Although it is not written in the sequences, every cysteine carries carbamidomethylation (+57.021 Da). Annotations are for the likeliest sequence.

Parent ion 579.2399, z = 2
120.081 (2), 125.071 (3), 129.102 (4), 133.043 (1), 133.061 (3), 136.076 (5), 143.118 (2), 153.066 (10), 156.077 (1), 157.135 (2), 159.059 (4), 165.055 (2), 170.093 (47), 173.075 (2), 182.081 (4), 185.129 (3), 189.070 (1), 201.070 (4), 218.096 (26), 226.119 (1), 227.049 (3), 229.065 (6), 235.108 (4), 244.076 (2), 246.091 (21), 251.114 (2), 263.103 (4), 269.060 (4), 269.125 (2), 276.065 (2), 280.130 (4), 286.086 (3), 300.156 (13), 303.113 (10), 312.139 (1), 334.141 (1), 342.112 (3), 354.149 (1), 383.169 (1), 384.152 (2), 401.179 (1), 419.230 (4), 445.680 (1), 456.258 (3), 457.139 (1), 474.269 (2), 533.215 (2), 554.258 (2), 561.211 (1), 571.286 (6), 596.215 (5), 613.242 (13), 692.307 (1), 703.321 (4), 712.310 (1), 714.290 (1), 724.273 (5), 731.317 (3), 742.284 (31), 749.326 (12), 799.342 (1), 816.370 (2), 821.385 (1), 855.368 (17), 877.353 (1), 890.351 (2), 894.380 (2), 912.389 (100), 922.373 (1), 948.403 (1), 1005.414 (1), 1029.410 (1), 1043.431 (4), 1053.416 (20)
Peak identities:
  182.081 y1 +Y
  342.112 y2 +C
  457.139 y3 +D
  613.242 y4 +R
  742.284 y5 +E
  855.368 y6 +I
  912.389 y7 +G
  1043.431 y8 +M
  246.091 b2 +NM
  303.113 b3 +G
  816.370 b7
  596.215 y4-NH3
  724.273 y5-H2O
  894.380 y7-H2O
  229.065 b2-NH3
  286.086 b3-NH3
  799.342 b7-NH3
  218.096 a2
  189.070 int MG
  276.065 int DC
  300.156 int GIE
  383.169 int ERD-H2O
  401.179 int ERD
  456.258 int GIER
  561.211 int ERDC
  133.043 imm. C(cam)
  136.076 imm. Y
Assignment: NMGIERDCY
Confidence in the match: 99%
Other contenders: nothing close
Calculated mass: 1156.4641 Da | Share of listed intensity explained: 60% | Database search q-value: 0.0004 | Precursor neutral mass: 1156.465 Da | Residues the ladder does not order: none

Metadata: The specimen is from Caenorhabditis elegans. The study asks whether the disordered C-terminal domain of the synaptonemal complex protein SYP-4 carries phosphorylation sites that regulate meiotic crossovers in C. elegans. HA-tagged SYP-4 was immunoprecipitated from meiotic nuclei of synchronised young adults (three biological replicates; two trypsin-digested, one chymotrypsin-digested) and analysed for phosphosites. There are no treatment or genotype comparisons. Experimental condition: strain: syp-4::ha(ie29); gfp::cosa-1(meIs8); genotype: HA-tagged SYP-4, GFP-tagged COSA-1; material: meiotic nuclei from germline; time: young adult (48 hours after L1); medium: peptone-enriched nematode growth medium with E. coli OP50; treatment: bait: anti-HA antibody (SYP-4::HA); extract: anti-HA immunoprecipitation, in-gel digestion. Proteins were proteolysed with chymotrypsin.